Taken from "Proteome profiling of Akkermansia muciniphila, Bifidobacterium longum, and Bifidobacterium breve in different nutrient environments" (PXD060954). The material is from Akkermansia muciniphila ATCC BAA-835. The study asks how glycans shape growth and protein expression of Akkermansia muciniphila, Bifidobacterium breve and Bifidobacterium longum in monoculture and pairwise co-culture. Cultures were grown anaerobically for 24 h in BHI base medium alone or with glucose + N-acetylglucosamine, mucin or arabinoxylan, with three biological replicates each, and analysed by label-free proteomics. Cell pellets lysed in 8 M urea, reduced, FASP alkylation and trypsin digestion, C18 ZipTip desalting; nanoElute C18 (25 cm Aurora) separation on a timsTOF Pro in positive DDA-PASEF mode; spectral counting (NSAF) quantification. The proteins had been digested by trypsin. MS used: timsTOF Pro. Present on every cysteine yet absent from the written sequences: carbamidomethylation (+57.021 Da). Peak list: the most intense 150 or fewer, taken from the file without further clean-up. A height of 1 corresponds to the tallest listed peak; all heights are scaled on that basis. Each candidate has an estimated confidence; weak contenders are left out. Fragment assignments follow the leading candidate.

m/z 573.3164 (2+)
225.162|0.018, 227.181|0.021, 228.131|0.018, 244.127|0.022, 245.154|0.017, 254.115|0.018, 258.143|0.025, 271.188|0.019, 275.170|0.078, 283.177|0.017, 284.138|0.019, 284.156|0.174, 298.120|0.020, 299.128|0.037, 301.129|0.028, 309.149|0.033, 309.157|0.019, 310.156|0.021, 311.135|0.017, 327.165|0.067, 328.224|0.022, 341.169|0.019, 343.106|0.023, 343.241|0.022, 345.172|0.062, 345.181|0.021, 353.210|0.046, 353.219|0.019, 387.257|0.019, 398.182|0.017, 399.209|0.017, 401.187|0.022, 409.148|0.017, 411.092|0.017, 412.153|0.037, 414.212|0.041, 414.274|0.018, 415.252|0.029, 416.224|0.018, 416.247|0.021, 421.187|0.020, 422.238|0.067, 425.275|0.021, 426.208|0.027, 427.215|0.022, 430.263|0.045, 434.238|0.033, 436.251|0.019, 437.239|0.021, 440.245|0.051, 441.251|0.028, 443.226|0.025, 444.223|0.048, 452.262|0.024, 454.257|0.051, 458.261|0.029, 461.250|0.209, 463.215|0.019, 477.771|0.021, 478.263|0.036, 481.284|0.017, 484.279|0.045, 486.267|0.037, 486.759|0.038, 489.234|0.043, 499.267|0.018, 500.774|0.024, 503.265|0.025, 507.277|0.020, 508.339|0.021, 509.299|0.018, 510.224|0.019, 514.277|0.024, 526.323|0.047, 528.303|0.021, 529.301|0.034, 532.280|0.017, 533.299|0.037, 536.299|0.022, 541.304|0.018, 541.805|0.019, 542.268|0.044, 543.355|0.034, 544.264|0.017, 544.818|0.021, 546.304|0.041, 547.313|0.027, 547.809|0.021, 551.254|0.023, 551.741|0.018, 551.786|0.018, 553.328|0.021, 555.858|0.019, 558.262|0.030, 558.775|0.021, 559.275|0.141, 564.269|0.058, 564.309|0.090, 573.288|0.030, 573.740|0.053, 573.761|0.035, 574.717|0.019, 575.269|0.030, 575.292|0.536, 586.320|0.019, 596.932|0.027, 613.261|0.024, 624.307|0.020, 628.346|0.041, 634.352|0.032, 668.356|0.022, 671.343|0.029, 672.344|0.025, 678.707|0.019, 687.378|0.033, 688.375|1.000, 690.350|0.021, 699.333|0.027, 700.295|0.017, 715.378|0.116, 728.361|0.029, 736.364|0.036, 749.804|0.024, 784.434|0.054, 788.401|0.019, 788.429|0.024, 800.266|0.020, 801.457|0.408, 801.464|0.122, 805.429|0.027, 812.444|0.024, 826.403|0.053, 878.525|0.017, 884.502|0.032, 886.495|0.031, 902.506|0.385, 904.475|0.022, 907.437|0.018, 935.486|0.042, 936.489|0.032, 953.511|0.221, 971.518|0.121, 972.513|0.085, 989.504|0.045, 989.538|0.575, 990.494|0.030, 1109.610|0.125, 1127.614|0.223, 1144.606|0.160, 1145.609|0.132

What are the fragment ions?
y5 = 688.38; y8 = 989.54; y4 = 575.29; y7 = 902.51; y3 = 461.25; y6 = 801.46; prec-H2O^2 = 564.31; y2 = 275.17; b4-H2O = 327.17; b4 = 345.17; y6-NH3 = 784.43; b5-H2O = 440.25; y3-NH3 = 444.22; a5 = 430.26; internal LNWQ = 542.27; internal LNW = 414.21; y8-NH3^2 = 486.76; y8-H2O^2 = 486.27; y7-H2O = 884.50; y4-NH3 = 558.26; b5 = 458.26; y5-NH3 = 671.34; internal STLL = 415.25; b5-H2O M+1 = 441.25; internal NW = 301.13; y2-NH3 = 258.14; y5-NH3 M+1 = 672.34; y9-NH3^2 = 536.30; b7-NH3 = 668.36; b3 = 244.13; internal TLL = 328.22; b6-H2O = 553.33; internal LN = 228.13

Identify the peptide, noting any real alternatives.
1. GVSTLLNWQK - near certain

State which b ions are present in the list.
b3, b4 and b5.